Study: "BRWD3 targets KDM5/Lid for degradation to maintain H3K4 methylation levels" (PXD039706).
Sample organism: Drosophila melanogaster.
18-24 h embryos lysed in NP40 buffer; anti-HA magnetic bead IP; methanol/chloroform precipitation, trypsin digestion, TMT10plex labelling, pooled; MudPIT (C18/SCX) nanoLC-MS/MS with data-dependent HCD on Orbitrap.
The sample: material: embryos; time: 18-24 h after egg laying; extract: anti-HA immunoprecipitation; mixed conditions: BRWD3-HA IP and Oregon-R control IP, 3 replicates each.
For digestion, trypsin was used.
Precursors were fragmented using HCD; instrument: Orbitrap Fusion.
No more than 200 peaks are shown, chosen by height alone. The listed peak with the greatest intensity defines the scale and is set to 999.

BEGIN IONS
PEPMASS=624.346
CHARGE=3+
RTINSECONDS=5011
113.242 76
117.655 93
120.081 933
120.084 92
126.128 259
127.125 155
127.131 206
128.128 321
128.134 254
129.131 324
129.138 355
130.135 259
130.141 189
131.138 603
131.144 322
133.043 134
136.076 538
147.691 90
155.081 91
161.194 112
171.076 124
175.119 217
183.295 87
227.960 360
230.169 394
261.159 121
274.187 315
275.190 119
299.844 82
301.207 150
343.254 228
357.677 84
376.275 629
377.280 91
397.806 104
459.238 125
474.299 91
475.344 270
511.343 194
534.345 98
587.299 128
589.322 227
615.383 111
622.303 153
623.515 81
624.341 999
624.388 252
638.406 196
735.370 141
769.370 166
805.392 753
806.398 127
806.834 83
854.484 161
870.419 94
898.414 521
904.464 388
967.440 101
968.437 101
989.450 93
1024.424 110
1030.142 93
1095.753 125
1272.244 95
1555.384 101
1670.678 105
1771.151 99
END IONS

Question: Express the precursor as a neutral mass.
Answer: The expression (m/z − 1.00728) × 3 evaluates to 1870.016 Da.

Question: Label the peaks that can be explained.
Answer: 376.275 = y1, 475.344 = y2, 638.406 = y3, 854.484 = y5, 474.299 = b2, 589.322 = b3, 805.392 = b5, 904.464 = b6, 624.341 = prec 3+, 136.076 = Y immonium, 230.169 = tag ion, 126.128 = tag reporter, 127.125 = tag reporter, 127.131 = tag reporter, 128.128 = tag reporter, 128.134 = tag reporter, 129.131 = tag reporter, 129.138 = tag reporter, 130.135 = tag reporter, 130.141 = tag reporter, 131.138 = tag reporter, 131.144 = tag reporter, 377.280 = y1 M+1, 806.398 = b5 M+1

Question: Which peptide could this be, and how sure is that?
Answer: [TMT6plex]-MLDTDVITDYVK[TMT6plex] 0.98